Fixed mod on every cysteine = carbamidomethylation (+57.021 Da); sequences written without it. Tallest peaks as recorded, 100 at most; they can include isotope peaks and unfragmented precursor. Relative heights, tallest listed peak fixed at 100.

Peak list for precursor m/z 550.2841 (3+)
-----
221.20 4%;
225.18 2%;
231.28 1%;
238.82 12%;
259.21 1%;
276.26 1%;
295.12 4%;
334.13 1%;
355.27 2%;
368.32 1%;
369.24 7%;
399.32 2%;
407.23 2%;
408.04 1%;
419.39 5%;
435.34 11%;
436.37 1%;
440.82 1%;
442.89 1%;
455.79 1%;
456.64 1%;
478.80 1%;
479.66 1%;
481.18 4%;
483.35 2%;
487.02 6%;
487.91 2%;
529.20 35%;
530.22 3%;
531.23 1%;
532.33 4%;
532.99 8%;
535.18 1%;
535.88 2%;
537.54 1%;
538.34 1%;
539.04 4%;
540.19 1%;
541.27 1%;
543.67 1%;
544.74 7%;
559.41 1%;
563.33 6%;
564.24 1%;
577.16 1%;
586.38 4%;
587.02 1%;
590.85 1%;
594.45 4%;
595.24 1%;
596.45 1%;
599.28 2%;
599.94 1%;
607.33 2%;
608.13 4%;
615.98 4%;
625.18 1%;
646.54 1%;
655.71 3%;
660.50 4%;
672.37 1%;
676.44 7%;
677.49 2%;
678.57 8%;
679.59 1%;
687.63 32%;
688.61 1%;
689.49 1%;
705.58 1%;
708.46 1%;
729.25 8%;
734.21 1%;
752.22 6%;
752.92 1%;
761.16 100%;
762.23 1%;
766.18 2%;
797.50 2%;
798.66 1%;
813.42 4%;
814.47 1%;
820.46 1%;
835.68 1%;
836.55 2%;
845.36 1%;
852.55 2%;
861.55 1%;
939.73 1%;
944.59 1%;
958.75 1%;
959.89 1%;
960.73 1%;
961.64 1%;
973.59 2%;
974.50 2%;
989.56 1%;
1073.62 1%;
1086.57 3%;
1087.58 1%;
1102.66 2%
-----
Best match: KFWNIFHLQPM[Dioxidation]R [45%]; KFWNLFHLQPM[Dioxidation]R [45%]
The sequence fits with Ile and with Leu.
Fragment matches under the best match: 761.16 y11²⁺, 687.63 y10²⁺, 435.34 y3, 729.25 b11-H2O²⁺, 676.44 y5, 563.33 y4, 608.13 b9²⁺, 594.45 y9²⁺, 813.42 y6, 1086.57 b8, 407.23 y6²⁺, 836.55 b6, 677.49 y5 13C, 436.37 y3 13C, 1087.58 b8 13C, 564.24 y4 13C, 814.47 y6 13C

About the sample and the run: Derived from Arabidopsis thaliana. Recombinant protein incubated with ATP, separated by SDS-PAGE, in-gel tryptic digestion, LC-MS/MS on an LTQ Orbitrap. Experimental condition: material: recombinant phototropin2 protein. Digest: trypsin. MS/MS acquired on LTQ Orbitrap. The fragment scans are low resolution (about ±0.5 m/z).